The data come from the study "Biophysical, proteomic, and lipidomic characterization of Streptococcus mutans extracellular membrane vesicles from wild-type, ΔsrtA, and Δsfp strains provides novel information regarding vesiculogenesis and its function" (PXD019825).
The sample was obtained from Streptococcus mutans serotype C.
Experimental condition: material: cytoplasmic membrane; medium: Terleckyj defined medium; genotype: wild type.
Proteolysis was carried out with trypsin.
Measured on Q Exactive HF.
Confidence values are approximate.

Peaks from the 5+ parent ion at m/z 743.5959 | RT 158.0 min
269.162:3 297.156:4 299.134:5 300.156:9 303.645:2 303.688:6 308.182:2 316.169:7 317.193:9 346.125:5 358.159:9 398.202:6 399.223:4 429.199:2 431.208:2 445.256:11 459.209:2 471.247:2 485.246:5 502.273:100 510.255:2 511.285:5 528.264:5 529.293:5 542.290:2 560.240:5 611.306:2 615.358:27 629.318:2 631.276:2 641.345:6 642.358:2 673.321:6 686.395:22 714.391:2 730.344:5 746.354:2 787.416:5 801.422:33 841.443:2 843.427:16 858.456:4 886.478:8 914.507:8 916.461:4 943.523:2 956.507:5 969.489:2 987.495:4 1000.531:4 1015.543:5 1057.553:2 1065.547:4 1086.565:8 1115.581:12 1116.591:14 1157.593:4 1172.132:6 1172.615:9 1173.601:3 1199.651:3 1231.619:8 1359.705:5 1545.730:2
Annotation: 317.19 y3; 445.26 y4; 502.27 y5; 615.36 y6; 308.18 y6²⁺; 686.40 y7; 801.42 y8; 914.51 y9; 1015.54 y10; 1116.59 y11; 1231.62 y12; 1359.71 y13; 886.48 y17²⁺; 1000.53 y19²⁺; 1115.58 y21²⁺; 1172.13 y22²⁺; 316.17 b3; 560.24 b5; 673.32 b6; 843.43 b8; 956.51 b9; 1057.55 b10; 485.25 y5-NH3; 300.16 internal DIA; 346.13 internal TED; 358.16 internal LED; 399.22 internal DIAV; 429.20 internal EDIA; 459.21 internal ITED; 471.25 internal LEDI
Best hit: AMLEDIAVLTGGTVITEDLGLELKDTTIDALGQAAR (very strong)
Precursor error: -0.4 ppm; Matched intensity: 74%; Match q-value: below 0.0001; Protein match: Chaperonin GroEL (groEL, Q8CWW6); Species: Streptococcus mutans; Neutral mass: 3712.943 Da